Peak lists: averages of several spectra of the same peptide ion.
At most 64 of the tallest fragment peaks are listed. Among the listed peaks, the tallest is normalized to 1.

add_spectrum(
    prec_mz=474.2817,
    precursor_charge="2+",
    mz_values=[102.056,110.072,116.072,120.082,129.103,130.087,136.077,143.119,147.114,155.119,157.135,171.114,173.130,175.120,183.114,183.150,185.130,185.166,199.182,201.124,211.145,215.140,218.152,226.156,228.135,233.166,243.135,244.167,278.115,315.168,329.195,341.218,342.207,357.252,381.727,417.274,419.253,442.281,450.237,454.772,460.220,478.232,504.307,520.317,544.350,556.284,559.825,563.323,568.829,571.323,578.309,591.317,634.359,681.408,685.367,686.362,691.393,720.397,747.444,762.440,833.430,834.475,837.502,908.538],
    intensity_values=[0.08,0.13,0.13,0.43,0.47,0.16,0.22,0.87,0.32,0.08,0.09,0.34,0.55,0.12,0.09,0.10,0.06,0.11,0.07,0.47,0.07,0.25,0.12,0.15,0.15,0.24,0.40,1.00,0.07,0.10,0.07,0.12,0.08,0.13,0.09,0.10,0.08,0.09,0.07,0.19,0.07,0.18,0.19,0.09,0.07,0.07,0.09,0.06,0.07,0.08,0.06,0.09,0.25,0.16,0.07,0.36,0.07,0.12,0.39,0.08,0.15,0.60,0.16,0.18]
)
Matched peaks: {"y2": 244.167, "y7": 834.475, "a2": 173.130, "y1-H2O": 129.103, "b2": 201.124, "y6": 747.444, "y1": 147.114, "y5": 634.359, "Y immonium": 136.077, "internal SLNY": 478.232, "y1-NH3": 130.087, "y2-H2O": 226.156, "y3": 357.252, "internal SLN": 315.168, "y4": 520.317, "b2-H2O": 183.114, "b5": 591.317, "a5": 563.323}
Call: LSLNYLPK, probability 99%
Formula: C45H74N10O12; Monoisotopic mass: 946.5488 Da; Share of listed intensity explained: 44%; Protein: 23S rRNA (uracil(1939)-C(5))-methyltransferase RlmD (rlmD, P55135); Location: 133-140; Order not shown by the fragments: none

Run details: Species: Escherichia coli. Ions fragmented via HCD.